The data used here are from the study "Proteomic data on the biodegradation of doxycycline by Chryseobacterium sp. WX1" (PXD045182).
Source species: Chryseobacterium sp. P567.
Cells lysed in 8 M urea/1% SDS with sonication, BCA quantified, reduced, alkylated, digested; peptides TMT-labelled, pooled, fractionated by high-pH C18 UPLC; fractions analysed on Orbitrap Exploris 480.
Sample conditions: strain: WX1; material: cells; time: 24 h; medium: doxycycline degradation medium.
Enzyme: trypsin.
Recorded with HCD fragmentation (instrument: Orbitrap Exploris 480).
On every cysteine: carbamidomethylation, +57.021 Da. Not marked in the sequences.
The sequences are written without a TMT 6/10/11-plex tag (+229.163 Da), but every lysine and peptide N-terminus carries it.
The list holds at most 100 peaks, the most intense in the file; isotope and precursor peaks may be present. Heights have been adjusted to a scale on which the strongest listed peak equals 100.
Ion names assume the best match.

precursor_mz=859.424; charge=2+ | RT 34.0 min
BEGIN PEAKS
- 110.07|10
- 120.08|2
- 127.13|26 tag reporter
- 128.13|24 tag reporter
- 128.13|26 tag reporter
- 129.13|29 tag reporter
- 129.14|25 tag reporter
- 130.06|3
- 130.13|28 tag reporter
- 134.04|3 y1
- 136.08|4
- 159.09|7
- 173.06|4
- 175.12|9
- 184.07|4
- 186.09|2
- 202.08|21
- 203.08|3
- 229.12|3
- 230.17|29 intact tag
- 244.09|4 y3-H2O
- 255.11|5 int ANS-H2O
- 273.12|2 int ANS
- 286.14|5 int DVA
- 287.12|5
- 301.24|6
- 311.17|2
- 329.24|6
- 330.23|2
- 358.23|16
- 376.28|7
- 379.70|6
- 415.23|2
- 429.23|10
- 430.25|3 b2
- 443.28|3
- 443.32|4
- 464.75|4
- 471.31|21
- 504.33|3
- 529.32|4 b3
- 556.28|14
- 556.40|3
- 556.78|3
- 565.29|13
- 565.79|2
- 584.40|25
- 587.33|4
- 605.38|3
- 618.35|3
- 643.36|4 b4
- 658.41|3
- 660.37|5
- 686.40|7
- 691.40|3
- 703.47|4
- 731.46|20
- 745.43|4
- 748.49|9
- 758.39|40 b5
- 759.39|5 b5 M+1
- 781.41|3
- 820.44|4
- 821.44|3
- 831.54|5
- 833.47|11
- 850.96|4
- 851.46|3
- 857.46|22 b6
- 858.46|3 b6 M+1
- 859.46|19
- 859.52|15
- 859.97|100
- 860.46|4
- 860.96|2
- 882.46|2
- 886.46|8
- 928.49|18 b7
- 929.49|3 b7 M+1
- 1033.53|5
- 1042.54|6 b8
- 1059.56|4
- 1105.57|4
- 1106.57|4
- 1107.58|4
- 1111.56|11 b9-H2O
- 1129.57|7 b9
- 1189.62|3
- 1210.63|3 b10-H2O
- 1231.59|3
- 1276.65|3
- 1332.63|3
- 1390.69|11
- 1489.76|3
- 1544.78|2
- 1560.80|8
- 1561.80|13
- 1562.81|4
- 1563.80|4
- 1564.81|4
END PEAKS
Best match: AEVNDVANSVLDGAD
Assignment confidence: very high, 99%
Next best: n/a
Mods: only the fixed ones; Share of listed intensity explained: 37%; Backbone bonds with an ion: 9 of 14